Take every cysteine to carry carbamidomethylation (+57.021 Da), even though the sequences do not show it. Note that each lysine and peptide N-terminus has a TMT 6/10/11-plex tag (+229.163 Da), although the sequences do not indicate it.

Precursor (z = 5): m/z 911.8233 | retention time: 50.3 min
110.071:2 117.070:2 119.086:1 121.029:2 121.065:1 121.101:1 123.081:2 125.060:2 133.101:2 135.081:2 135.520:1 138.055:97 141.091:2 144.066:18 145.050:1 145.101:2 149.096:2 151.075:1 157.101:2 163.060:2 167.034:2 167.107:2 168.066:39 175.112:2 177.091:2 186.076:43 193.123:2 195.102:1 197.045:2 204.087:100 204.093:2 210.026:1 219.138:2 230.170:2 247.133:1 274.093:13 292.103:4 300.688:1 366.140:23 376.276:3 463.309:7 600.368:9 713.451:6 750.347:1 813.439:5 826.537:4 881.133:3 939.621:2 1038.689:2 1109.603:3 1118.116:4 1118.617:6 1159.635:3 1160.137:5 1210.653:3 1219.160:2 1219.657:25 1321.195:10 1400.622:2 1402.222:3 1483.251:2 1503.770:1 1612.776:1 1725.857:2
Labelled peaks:
376.276 → y1
463.309 → y2
600.368 → y3
300.688 → y3++
713.451 → y4
826.537 → y5
939.621 → y6
1038.689 → y7
138.055 → ox HexNAc fragment
144.066 → ox HexNAc fragment
168.066 → ox HexNAc-2H2O
186.076 → ox HexNAc-H2O
204.087 → ox HexNAc
274.093 → ox NeuAc-H2O
292.103 → ox NeuAc
366.140 → ox HexHexNAc
813.439 → Y1+++
881.133 → Y2+++
1118.116 → Y0++
1219.657 → Y1++
1321.195 → Y2++
1402.222 → Y3++
1483.251 → Y4++
110.071 → Imm-H
230.170 → whole tag
1118.617 → Y0++ 13C
Proposed peptides: {"FTCN[+2319.8358]QTTDVIIIHSK": "probable"}
PTMs: an N-glycan of composition HexNAc6Hex5NeuAc1 on N4; Chemical formula: C182[13C]8H310N30[15N]2O92S; Monoisotopic mass: 4554.0493 Da; Explained intensity: 86%; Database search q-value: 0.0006; Protein match: Aminopeptidase N (Anpep, P97449); Position in protein: 111-125; Protein's organism: Mus musculus; Neutral mass: 4554.080 Da; Order taken from the database: F1-D8

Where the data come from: This one is from Mus musculus. Cleaved with trypsin. Spectra from Orbitrap Exploris 240, fragmentation method HCD.